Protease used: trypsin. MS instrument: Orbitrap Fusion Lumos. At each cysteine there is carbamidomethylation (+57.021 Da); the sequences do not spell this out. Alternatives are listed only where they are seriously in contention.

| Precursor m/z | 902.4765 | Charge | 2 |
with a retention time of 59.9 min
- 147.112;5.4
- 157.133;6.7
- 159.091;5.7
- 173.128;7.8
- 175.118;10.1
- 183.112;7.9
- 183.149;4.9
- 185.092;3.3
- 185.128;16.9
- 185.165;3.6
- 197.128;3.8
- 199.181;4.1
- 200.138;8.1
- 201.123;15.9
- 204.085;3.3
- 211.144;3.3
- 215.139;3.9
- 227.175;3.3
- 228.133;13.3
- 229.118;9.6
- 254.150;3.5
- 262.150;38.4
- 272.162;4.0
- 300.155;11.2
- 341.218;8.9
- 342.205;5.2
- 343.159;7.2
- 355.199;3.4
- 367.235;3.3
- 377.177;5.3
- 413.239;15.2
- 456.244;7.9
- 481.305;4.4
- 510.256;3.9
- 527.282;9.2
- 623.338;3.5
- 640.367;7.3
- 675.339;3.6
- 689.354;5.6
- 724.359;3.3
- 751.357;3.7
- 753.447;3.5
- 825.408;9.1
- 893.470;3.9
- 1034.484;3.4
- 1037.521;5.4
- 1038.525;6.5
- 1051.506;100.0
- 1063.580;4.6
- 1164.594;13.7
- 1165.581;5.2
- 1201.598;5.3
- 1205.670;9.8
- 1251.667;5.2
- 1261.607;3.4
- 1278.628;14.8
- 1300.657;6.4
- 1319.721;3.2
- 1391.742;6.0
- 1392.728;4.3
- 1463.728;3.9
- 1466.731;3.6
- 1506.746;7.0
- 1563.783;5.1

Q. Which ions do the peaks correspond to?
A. a2 157.133, y1 175.118, int(IP-28) 183.149, b2 185.128, int(LN-28) 200.138, int(LD-28) 201.123, int(IP) 211.144, int(LN) 228.133, int(LD) 229.118, y2 262.150, int(ALD) 300.155, int(LNI) 341.218, int(DLN) 343.159, y3 377.177, b4 413.239, int(LDLN) 456.244, b6-17 623.338, b6 640.367, y6 724.359, b7 753.447, y7 825.408, precursor-18^2 893.470, y9-17 1034.484, y9 1051.506, b10-17 1063.580, y10 1164.594, y11-17 1261.607, y11 1278.628, y13 1506.746

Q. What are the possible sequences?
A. IALDLNIPETYAIDSR
How sure: almost certain, 99%

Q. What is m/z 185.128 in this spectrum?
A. m/z 185.128: b2, the first 2 residues (IA), charge 1+.

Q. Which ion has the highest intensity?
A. The annotation at m/z 1051.506 is y9, which stands for the last 9 residues (PETYAIDSR), charge 1+.